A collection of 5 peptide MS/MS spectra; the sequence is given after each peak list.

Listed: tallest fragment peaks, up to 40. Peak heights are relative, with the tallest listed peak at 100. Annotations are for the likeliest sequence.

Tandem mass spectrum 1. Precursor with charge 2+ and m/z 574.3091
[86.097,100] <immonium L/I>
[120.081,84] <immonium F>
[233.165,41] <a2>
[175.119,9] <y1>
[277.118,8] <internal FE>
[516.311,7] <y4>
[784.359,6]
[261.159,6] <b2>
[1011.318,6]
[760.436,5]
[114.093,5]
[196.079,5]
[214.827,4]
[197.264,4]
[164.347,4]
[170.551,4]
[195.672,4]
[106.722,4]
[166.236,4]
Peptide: IFEGANDILR, probability 90%
Modified residues: none; Bonds covered: 3 of 9; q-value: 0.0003; Species: Mus musculus; Precursor neutral mass: 1146.604 Da

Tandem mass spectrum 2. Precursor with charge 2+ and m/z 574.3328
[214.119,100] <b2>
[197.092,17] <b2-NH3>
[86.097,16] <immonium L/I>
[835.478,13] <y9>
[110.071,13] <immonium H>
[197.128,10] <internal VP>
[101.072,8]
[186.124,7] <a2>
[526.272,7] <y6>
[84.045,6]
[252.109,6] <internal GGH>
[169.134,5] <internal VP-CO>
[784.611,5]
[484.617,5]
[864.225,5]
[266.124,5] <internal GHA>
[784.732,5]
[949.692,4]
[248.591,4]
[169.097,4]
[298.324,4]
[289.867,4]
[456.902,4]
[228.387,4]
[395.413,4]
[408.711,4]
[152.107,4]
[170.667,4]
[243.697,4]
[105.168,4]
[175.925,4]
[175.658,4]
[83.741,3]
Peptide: VNVPVIGGHAGK, probability 90%
Modified residues: none; Bonds covered: 3 of 11; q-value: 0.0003; Species: Mus musculus; Precursor neutral mass: 1146.651 Da

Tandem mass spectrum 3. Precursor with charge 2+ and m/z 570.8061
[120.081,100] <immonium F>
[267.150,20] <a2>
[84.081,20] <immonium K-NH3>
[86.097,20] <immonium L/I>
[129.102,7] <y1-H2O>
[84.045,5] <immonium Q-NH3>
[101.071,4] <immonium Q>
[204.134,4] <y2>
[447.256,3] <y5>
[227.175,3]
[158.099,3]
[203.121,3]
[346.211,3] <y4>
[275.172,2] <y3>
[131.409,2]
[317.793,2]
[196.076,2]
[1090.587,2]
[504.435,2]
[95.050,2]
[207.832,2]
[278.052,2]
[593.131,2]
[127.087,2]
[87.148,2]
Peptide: FFTGQITAAGK, probability 90%
Modified residues: none; Bonds covered: 4 of 10; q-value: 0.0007; Species: Mus musculus; Precursor neutral mass: 1139.598 Da

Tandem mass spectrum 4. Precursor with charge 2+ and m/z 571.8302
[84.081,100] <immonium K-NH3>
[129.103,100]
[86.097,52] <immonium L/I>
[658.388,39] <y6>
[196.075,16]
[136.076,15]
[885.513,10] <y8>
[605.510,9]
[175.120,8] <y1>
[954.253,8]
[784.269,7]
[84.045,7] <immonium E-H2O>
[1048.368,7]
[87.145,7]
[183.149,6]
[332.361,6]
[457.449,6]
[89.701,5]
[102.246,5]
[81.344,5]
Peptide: KENLPLSVSR, probability 90%
Modified residues: none; Bonds covered: 3 of 9; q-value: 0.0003; Species: Mus musculus; Precursor neutral mass: 1141.646 Da

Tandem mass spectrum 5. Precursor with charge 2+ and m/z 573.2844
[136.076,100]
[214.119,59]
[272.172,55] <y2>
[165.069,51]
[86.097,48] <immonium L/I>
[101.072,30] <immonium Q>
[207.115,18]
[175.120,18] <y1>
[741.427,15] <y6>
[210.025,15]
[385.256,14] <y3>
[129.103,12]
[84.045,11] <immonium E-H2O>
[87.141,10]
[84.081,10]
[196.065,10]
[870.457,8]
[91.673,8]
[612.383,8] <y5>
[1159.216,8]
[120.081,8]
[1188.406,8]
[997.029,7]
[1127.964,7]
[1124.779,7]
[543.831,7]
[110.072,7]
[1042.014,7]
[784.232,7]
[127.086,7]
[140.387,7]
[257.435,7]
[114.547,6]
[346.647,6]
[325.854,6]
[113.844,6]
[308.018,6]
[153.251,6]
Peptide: M[+15.9949]QEENIIPR, probability 99%
Modified residues: oxidation on M1; Bonds covered: 5 of 8; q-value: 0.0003; Species: Mus musculus; Precursor neutral mass: 1144.554 Da

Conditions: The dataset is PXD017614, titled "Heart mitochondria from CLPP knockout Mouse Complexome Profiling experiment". The material is from Mus musculus. The sample: material: heart mitochondria; extract: digitonin, BN-PAGE gel slices. Proteins were cut into peptides with trypsin. The peptides were measured on Q Exactive. Peaks come from MaxQuant's processed lists, in which most multiply charged fragments are given as 1+.